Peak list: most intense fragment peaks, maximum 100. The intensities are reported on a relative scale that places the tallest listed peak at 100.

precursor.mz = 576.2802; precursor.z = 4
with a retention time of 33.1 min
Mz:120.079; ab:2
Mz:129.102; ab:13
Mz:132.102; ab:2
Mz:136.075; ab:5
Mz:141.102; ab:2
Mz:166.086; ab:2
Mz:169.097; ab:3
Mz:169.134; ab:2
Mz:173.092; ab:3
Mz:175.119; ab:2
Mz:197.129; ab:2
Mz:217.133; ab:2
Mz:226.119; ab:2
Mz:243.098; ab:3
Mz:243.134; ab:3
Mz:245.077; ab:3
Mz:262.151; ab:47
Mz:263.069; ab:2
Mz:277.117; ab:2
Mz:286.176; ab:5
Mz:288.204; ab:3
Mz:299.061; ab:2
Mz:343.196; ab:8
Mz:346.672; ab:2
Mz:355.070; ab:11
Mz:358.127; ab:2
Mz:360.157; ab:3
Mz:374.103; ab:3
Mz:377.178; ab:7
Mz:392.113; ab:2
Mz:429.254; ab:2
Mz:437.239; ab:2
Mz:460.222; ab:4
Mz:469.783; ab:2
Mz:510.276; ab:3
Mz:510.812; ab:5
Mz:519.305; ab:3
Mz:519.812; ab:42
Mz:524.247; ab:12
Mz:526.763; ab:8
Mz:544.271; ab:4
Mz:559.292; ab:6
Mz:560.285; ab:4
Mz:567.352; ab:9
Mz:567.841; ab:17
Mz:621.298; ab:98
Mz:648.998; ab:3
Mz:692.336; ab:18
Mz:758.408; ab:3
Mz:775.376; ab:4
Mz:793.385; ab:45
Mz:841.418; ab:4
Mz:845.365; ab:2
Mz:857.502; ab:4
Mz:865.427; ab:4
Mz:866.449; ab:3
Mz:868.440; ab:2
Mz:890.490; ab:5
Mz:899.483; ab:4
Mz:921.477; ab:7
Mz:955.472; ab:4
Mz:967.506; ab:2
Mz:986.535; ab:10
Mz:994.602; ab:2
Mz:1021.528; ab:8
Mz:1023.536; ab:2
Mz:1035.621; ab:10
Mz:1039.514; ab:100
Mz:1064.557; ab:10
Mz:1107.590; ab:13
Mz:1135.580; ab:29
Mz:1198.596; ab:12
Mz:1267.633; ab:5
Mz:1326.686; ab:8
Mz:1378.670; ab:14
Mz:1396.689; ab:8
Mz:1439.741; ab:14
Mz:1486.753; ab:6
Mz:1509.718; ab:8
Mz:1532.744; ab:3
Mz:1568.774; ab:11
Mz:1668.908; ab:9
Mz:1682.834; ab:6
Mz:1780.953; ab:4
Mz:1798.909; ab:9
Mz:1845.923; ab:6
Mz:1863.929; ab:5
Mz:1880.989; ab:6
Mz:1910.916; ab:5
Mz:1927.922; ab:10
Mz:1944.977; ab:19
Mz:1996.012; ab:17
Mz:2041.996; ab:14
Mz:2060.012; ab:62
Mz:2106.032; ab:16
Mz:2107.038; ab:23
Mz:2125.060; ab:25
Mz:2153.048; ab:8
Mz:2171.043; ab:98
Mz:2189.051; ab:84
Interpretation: [+42.0106]-AEDM[+15.9949]ETKIKNYKTAPFDSR [99%]
Matched intensity: 55%
Cleavages seen: 15 of 18
Observed mass: 2301.092 Da
Order taken from the database: T6-I8, N10-Y11
Explained peaks: {"175.119": "y1 +R", "262.151": "y2 +S", "377.178": "y3 +D", "524.247": "y4 +F", "621.298": "y5 +P", "692.336": "y6 +A", "346.672": "y6++", "793.385": "y7 +T", "921.477": "y8 +K", "1198.596": "y10 +NY", "1326.686": "y11 +K", "1668.908": "y14 +TKI", "899.483": "y15++ +E", "1944.977": "y16 +M[+15.9949]", "648.998": "y16+++", "2060.012": "y17 +D", "2189.051": "y18 +E", "243.098": "b2 +[+42.0106]-AE", "358.127": "b3 +D", "1509.718": "b12", "841.418": "b14++ +TA", "775.376": "y7-H2O", "1880.989": "y16-CH4SO", "1996.012": "y17-CH4SO", "2041.996": "y17-H2O", "2125.060": "y18-CH4SO", "2171.043": "y18-H2O", "560.285": "precursor-CH4SO++++", "141.102": "internal AP-CO", "169.097": "internal AP", "173.092": "internal TA", "245.077": "internal ED", "263.069": "internal DM[+15.9949]", "360.157": "internal PFD", "374.103": "internal EDM[+15.9949]-H2O", "392.113": "internal EDM[+15.9949]", "120.079": "F immonium", "136.075": "Y immonium"}

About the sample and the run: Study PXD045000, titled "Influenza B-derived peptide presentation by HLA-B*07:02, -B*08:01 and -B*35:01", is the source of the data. Sample origin: Homo sapiens. Sample conditions: strain: C1R.B*07:02; material: B-lymphoblastoid cells; genotype: transfected with HLA-B*07:02; treatment: uninfected; extract: HLA class I peptides immunopurified with W6/32 antibody; fraction: pool 8. Protease digestion: not performed. Instrument used: Q Exactive.